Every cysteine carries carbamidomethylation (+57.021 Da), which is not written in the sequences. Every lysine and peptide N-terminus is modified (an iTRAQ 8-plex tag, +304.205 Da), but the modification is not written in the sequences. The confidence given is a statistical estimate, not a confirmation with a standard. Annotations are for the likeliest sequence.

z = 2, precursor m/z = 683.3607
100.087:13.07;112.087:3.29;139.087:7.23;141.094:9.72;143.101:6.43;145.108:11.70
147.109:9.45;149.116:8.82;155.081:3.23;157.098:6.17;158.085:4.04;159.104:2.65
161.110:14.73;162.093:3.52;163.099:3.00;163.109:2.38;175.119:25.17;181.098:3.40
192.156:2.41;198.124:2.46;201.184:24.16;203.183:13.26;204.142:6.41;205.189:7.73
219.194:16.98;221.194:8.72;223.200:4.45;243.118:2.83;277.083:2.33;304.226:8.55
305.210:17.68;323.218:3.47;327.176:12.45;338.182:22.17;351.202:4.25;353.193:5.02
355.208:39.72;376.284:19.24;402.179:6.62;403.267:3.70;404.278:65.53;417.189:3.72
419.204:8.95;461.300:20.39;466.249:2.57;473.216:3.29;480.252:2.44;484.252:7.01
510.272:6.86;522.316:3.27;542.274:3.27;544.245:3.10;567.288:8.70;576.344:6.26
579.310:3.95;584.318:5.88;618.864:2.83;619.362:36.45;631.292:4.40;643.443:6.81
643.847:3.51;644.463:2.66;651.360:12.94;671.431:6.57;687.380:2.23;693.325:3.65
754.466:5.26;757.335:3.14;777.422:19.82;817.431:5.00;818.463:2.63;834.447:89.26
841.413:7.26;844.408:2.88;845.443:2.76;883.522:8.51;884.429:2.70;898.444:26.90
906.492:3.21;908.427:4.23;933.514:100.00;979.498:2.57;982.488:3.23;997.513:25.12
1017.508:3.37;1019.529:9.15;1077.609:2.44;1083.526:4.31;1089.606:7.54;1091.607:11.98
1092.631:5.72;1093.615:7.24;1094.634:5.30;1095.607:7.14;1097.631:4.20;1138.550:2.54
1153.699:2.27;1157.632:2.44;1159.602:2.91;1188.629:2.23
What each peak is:
175.119: y1 +R
419.204: y3 +PM[+15.9949]
404.278: b1 +V
461.300: b2 +G
671.431: b4 +PL
818.463: b5 +M[+15.9949]
355.208: y3-CH4SO
402.179: y3-NH3
841.413: y7-CH4SO
898.444: y8-CH4SO
473.216: y8-NH3++
754.466: b5-CH4SO
376.284: a1
643.443: a4
651.360: p-CH4SO++
112.087: Imm-R-NH3
305.210: intact tag
Proposed peptide: VGPLM[+15.9949]EPM[+15.9949]R
Probability: 0.98
Modifications: oxidation on M5 and oxidation on M8
Formula: C51[13C]7H100N15[15N]O17S2
Error: -2.2 ppm
Intensity explained: 28%
Cleavages seen: 6 of 8
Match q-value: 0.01
Observed mass: 1364.707 Da
Order taken from the database: P3-L4, P7-M8

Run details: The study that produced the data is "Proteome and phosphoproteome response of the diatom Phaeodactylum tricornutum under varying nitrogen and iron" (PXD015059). The material is from Phaeodactylum tricornutum. Conditions of this sample: material: cells. Proteolytic enzyme: trypsin. Acquired on LTQ Orbitrap Velos.